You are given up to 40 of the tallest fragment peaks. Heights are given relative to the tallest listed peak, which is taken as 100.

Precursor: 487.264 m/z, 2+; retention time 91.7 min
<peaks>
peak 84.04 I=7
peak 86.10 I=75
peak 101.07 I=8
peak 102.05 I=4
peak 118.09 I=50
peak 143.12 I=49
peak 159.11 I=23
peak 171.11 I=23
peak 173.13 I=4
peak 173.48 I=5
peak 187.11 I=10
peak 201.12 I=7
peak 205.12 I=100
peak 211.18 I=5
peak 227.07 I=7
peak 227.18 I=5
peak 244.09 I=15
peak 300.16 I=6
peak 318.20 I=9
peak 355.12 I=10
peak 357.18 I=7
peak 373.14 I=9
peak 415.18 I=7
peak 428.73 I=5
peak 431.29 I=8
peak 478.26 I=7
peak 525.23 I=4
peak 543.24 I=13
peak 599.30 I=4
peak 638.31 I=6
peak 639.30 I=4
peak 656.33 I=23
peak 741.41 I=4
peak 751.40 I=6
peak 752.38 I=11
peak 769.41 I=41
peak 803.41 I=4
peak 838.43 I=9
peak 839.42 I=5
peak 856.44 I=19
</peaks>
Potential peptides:
1) GLEDQLLSV (prob. 99%)
Chemical formula: C42H72N10O16 | Matched intensity: 92% | Bond coverage: 7 of 8 | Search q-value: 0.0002 | Protein's organism: Homo sapiens | Order not fixed by the main ion series: G1-L2
Assignments: {"84.04": "imm E-H2O", "86.10": "imm L/I", "101.07": "imm Q", "102.05": "imm E", "118.09": "y1+", "143.12": "a2+", "171.11": "b2+", "173.13": "int(LS-CO)", "187.11": "y2-H2O+", "201.12": "int(LS)", "205.12": "y2+", "227.18": "int(LL)", "244.09": "int(DQ)", "300.16": "b3+", "318.20": "y3+", "355.12": "int(EDQ-H2O)", "357.18": "int(DQL)", "373.14": "int(EDQ)", "415.18": "b4+", "431.29": "y4+", "478.26": "precursor-H2O++", "525.23": "b5-H2O+", "543.24": "b5+", "638.31": "b6-H2O+", "639.30": "b6-NH3+", "656.33": "b6+", "741.41": "a7+", "751.40": "b7-H2O+", "752.38": "b7-NH3+", "769.41": "b7+", "803.41": "y7+", "838.43": "b8-H2O+", "839.42": "b8-NH3+", "856.44": "b8+"}

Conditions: Organism of origin: Homo sapiens. Sample details: run type: fraction series; strain: SK-N-MC expressing HLA-A*02:01; material: cells; health: Ewing sarcoma; treatment: interferon gamma; dose: 100 IU/mL; time: 24 h; extract: HLA class I peptides (bb7.2 immunoprecipitation); fraction: 5. Note that the peptides were measured with no protease digestion. Spectra were acquired by HCD fragmentation; the instrument was Orbitrap Fusion.